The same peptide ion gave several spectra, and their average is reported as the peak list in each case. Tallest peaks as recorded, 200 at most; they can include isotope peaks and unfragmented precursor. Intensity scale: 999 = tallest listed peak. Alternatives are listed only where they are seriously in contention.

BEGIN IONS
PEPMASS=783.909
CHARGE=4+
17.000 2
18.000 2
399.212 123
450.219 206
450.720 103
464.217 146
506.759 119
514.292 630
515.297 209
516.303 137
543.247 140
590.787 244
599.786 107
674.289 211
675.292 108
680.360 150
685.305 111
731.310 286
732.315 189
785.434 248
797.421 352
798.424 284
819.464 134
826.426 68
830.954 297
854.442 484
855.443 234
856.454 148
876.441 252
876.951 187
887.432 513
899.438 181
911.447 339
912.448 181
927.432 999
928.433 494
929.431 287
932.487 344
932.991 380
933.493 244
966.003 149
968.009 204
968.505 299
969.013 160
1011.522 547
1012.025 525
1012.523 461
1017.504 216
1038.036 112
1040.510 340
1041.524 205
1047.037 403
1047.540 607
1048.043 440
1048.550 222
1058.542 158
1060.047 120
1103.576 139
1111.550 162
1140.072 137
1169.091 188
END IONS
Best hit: LEYHMGPVLASAITVHPIWYGPWPAAQK (highly likely, 90%)
Elemental formula: C150H218N36O36S
Order not fixed by the main ion series: L1-H4, P7-V8, I13-W19, P22-W23, P24-K28
Fragment assignments: 927.43 [b8], 514.29 [y5], 1047.54 [y19²⁺ iso1], 1011.52 [y18²⁺], 1012.03 [y18²⁺ iso1], 928.43 [b8 iso1], 854.44 [y8], 1012.52 [a9], 1048.04 [y19²⁺ iso2], 1047.04 [y19²⁺], 932.99 [y16²⁺ iso1], 797.42 [y7], 932.49 [y16²⁺], 1040.51 [b9], 968.51 [y17²⁺ iso1], 929.43 [b8 iso2], 731.31 [b6], 798.42 [y7 iso1], 590.79 [b11-H2O²⁺], 933.49 [y16²⁺ iso2], 855.44 [y8 iso1], 1048.55 [y19²⁺ iso3], 1017.50 [y9], 674.29 [b5], 515.30 [y5 iso1], 1041.52 [b9 iso1], 968.01 [y17²⁺], 732.32 [b6 iso1], 899.44 [a8], 1111.55 [b10], 969.01 [y17²⁺ iso2], 1058.54 [b19²⁺], 856.45 [y8 iso2], 464.22 [b8²⁺], 543.25 [b4], 1103.58 [y20²⁺], 516.30 [y5 iso2], 1140.07 [b20²⁺], 399.21 [y7²⁺], 1038.04 [y19-H2O²⁺], 675.29 [b5 iso1]

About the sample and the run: Sample: Zea mays. MS/MS fragmentation: CID.